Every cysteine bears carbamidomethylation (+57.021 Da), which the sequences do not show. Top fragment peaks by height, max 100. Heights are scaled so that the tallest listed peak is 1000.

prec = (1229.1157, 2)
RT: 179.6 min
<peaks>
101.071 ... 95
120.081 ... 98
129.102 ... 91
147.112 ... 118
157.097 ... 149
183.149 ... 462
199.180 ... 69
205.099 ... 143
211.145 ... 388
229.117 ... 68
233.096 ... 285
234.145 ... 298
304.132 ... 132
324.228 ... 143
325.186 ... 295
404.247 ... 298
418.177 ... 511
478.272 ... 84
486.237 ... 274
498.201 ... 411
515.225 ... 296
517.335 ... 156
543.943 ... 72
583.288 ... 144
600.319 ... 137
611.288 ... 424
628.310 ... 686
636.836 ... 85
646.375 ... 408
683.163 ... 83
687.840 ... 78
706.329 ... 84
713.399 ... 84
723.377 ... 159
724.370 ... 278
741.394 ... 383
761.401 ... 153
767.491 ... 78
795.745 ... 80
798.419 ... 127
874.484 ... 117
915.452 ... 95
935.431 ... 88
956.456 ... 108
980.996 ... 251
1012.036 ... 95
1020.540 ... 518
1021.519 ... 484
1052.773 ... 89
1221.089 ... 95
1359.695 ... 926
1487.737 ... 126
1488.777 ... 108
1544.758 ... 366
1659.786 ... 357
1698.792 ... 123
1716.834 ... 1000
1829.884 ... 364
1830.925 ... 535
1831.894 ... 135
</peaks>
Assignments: [(147.112, "y1"), (234.145, "y2"), (404.247, "y4"), (517.335, "y5"), (646.375, "y6"), (761.401, "y7"), (874.484, "y8"), (1359.695, "y13"), (1487.737, "y15"), (1544.758, "y16"), (1659.786, "y17"), (1716.834, "y18"), (1829.884, "y19"), (915.452, "y19 2+"), (1020.540, "y21 2+"), (233.096, "b2"), (304.132, "b3"), (418.177, "b4"), (515.225, "b5"), (628.310, "b6"), (741.394, "b7"), (798.419, "b8"), (129.102, "y1-H2O"), (1698.792, "y18-H2O"), (498.201, "b5-NH3"), (611.288, "b6-NH3"), (723.377, "b7-H2O"), (724.370, "b7-NH3"), (205.099, "a2"), (600.319, "a6"), (713.399, "a7"), (183.149, "PI-CO internal"), (211.145, "PI internal"), (229.117, "LD internal"), (324.228, "PII internal"), (325.186, "NPI internal")]
Possible identities: {"TMANPIIGN(deam)GGAPDTTALDELGLSK": "99%"}
Modified residues: deamidation on N9
Formula: C104H173N27O39S
Theoretical neutral mass: 2456.2105 Da
Precursor error: +2.6 ppm
Protein match: Carbamoyl-phosphate synthase [ammonia], mitochondrial (CPS1, P31327)
Species: Homo sapiens
Order not shown by the fragments: T1-M2, G11-A12, P13-A17, G22-L23

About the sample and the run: This one is from Homo sapiens. Sample conditions: method: Q Exactive, LC-MS/MS. Fragmentation method: HCD.